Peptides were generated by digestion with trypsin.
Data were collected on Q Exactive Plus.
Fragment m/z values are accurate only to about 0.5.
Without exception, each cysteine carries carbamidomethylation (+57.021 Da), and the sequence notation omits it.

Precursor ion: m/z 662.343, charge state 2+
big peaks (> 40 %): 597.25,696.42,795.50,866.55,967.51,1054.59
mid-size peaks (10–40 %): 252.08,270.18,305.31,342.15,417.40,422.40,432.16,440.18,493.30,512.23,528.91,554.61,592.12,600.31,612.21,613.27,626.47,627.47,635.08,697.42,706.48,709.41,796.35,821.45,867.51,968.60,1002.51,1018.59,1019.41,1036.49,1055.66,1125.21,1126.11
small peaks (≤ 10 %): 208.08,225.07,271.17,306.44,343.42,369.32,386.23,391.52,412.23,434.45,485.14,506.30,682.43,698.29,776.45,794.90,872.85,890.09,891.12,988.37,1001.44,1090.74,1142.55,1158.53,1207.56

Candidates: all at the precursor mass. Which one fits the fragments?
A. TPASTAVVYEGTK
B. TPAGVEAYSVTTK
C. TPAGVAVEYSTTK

Selected: A, TPASTAVVYEGTK.

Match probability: 0.99
Ions assigned: 305.31: y3 | 597.25: y5 | 696.42: y6 | 795.50: y7 | 866.55: y8 | 967.51: y9 | 1054.59: y10 | 270.18: b3 | 1019.41: b10 | 252.08: b3-H2O | 440.18: b5-H2O | 709.41: b8-H2O | 1001.44: b10-H2O | 697.42: y6 isotope | 796.35: y7 isotope | 867.51: y8 isotope | 968.60: y9 isotope | 1055.66: y10 isotope